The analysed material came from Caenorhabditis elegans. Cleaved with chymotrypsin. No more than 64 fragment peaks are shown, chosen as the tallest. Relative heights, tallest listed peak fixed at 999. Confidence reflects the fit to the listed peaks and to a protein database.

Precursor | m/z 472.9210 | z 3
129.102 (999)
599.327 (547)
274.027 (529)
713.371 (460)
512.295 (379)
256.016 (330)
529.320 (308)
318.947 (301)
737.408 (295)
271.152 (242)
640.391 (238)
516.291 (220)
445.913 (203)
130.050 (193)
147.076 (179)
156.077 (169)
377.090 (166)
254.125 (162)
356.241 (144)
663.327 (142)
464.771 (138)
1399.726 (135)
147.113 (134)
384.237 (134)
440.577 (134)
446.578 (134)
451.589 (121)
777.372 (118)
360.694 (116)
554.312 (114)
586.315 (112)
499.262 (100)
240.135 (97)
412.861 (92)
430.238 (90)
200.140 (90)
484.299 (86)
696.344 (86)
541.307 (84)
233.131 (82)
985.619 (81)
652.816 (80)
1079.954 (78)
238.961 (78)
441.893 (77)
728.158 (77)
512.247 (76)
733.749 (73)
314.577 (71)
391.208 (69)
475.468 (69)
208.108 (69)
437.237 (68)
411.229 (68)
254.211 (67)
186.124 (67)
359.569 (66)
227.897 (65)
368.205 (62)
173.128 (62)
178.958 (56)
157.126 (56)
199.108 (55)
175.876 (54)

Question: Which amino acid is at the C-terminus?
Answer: Q (glutamine).

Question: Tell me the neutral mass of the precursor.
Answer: With 1.00728 as the proton mass, (m/z − 1.00728) × 3 = 1415.741 Da.

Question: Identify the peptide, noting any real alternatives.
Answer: NRIQKNM(ox)NRVQ - almost certain, 99%

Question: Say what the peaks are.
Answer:
130.050,y1-NH3
147.076,y1
254.125,b2-NH3
271.152,b2
356.241,a3
384.237,b3
451.589,p-CH4SO 3+
484.299,a4
499.262,y4-NH3
512.295,b4
516.291,y4
586.315,b9 2+
599.327,y5-CH4SO
640.391,b5
663.327,y5
713.371,y6-CH4SO
737.408,b6-NH3
777.372,y6

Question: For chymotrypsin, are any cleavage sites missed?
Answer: No site was missed.

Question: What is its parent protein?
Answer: Phosphatidate cytidylyltransferase, mitochondrial (Y71F9B.2, Q9N4G7), residues 245 to 255.

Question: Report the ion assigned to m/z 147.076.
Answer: The peak at m/z 147.076 comes from y1, that is, the last residue (Q), charge 1+.

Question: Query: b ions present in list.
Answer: b2, b3, b4, b5 and b9.